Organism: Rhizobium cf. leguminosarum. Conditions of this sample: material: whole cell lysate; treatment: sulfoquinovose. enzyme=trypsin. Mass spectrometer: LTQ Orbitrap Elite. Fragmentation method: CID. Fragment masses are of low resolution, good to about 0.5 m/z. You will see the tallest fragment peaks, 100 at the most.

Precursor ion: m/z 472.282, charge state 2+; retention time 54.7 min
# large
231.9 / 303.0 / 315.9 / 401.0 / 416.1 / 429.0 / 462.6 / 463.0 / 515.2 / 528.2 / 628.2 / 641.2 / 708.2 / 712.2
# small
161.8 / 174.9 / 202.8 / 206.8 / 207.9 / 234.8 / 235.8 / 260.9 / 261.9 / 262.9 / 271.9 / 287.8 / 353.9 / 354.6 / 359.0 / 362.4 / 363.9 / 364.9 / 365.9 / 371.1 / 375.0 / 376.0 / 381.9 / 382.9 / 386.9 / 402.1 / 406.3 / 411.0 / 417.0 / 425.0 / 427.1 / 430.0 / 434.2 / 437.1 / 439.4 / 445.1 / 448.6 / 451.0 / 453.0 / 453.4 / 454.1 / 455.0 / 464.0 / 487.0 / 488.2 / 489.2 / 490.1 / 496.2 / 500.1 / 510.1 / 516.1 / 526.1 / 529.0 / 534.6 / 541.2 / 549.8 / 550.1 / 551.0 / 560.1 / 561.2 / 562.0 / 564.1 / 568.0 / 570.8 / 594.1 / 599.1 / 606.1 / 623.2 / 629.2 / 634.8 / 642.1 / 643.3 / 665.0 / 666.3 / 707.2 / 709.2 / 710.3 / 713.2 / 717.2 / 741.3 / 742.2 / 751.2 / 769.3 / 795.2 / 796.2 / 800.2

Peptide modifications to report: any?
No modification to report.

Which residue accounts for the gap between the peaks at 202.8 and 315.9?
Between the peaks lies a gap of 113.1, matching leucine or isoleucine (L/I), for which the residue mass is 113.1.

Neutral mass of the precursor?
Neutral mass = 2 × (m/z − 1.00728) = 942.549 Da.

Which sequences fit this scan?
1) SDLIVLAGR, probability 0.99

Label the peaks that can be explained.
b(2)	202.8
y(2)	231.9
y(3)	303.0
b(3)	315.9
a(4)	401.0
b(4)-H2O	411.0
y(4)	416.1
y(4)+i	417.0
b(4)	429.0
b(4)+i	430.0
prec-H2O²⁺	463.0
b(5)-H2O	510.1
y(5)	515.2
y(5)+i	516.1
b(5)	528.2
b(5)+i	529.0
b(6)-H2O	623.2
y(6)	628.2
y(6)+i	629.2
b(6)	641.2
b(6)+i	642.1
b(7)	712.2
b(7)+i	713.2
y(7)	741.3
y(7)+i	742.2
b(8)	769.3

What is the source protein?
Replicative DNA helicase (GGE16_001281, A0AAE2MH74, Rhizobium leguminosarum), residues 219 to 227 (shared; other genes: 19).

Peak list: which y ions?
y2, y3, y4, y5, y6 and y7.